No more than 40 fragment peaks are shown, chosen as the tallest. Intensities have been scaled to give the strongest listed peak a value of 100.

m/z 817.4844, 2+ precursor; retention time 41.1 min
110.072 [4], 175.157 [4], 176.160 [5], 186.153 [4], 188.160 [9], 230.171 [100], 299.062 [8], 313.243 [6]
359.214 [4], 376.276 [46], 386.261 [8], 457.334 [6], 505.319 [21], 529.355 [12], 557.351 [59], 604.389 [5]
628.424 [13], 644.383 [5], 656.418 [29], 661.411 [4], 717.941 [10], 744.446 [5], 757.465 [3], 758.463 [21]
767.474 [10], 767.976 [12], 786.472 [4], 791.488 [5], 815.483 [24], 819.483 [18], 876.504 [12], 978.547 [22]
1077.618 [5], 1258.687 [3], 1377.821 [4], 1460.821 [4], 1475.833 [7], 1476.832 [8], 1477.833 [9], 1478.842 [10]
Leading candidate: [+229.1629]-VK[+100.0160]VYGPGVEK[+229.1629]
Probability correct: 90%
PTMs: a TMT 6/10/11-plex tag on the N-terminus, succinylation on K2 and a TMT 6/10/11-plex tag on K10
Chemical formula: C70[13C]8H126N14[15N]2O21
Error: +3.1 ppm
Backbone bonds with an ion: 8 of 9
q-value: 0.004
From protein: Filamin-C (Flnc, Q8VHX6)
Residues: 768-777
Taxon: Mus musculus
Peaks accounted for: y_1 376.28, y_2 505.32, y_3 604.39, y_4 661.41, y_5 758.46, y_6 815.48, y_7 978.55, y_8 1077.62, b_2 557.35, b_3 656.42, b_4 819.48, b_5 876.50, b_9 1258.69, y_4-NH3 644.38, a_2 529.36, a_3 628.42, a_4 791.49, intact tag 230.17

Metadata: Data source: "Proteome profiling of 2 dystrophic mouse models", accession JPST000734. The sample analysed here came from Mus musculus. Experimental condition: strain: C57BL/6 background; material: tibialis anterior muscle; health: mixed: healthy and Duchenne muscular dystrophy models; time: 80 weeks of age; multiplexed genotypes: wild type, mdx, mdx52 (3 mice each); fraction: IEF fraction 54. Digestion enzyme: trypsin. Mass spectrometer: Q Exactive. Fragmentation method: HCD.